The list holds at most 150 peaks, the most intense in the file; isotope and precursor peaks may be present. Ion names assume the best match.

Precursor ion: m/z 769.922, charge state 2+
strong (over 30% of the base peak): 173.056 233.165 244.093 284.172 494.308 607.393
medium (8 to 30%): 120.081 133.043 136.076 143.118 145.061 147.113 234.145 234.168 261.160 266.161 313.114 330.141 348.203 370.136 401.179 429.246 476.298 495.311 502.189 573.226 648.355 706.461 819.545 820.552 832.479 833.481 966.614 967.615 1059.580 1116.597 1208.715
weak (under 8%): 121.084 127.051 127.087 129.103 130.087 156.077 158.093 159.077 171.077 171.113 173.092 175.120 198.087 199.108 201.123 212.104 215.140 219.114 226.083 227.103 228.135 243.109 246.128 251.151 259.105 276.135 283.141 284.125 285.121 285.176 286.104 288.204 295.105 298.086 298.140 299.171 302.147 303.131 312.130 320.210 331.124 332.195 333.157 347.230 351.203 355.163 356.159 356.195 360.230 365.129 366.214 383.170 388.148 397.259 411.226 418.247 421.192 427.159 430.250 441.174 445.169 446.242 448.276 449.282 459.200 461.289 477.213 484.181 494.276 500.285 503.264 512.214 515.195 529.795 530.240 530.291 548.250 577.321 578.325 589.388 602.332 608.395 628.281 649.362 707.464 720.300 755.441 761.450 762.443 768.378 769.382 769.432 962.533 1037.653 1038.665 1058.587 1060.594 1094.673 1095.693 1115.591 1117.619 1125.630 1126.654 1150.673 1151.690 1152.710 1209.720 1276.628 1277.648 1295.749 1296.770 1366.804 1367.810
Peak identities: immonium F 120.08, immonium F iso1 121.08, y(1)-18 129.10, y(1)-17 130.09, a(1) 145.06, y(1) 147.11, int. AS 159.08, b(1) 173.06, int. AF 219.11, b(2)-18 226.08, int. FL-28 233.17, int. FL-28 iso1 234.17, int. GGGA 243.11, b(2) 244.09, int. LH 251.15, int. SGGG 259.11, int. FL 261.16, y(2)-18 266.16, int. GAF 276.14, y(2) 284.17, y(2) iso1 285.18, a(3) 303.13, b(3)-18 313.11, b(3) 331.12, int. AFL 332.20, int. GGAF 333.16, int. PLH 348.20, int. FLV 360.23, b(4)-18 370.14, b(4) 388.15, y(3) 397.26, b(5)-18 427.16, b(5) 445.17, int. LPLH 461.29, y(4)-18 476.30, b(6)-18 484.18, y(4) 494.31, y(4) iso1 495.31, b(6) 502.19, b(7) 573.23, y(5) 607.39, y(5) iso1 608.40, y(6) 706.46, y(6) iso1 707.46, b(8) 720.30, y(7) 819.55, y(7) iso1 820.55, y(8) 966.61, y(8) iso1 967.62, y(9) 1037.65, y(9) iso1 1038.67, y(10) 1094.67, y(11) 1151.69, y(12) 1208.72, y(12) iso1 1209.72, y(13) 1295.75
Peptide call: [+43.0058]-EASGGGAFLVLPLHK, very strong
Theoretical neutral mass: 1537.8253 Da; Bonds covered: 14 of 14; From protein: Coronin-1C (CORO1C, Q9ULV4); Location: 51-65; Organism: Homo sapiens; Measured neutral mass: 1537.829 Da; Residues the ladder does not order: none

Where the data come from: Source species: Homo sapiens. Recorded for this sample: clinical group: histologically normal; time: adult; material: monocytes; extract: basic reversed-phase peptide fractionation; method: basic reversed-phase fractionation, LTQ Orbitrap Elite; fraction: 02. Fragmentation was done with HCD.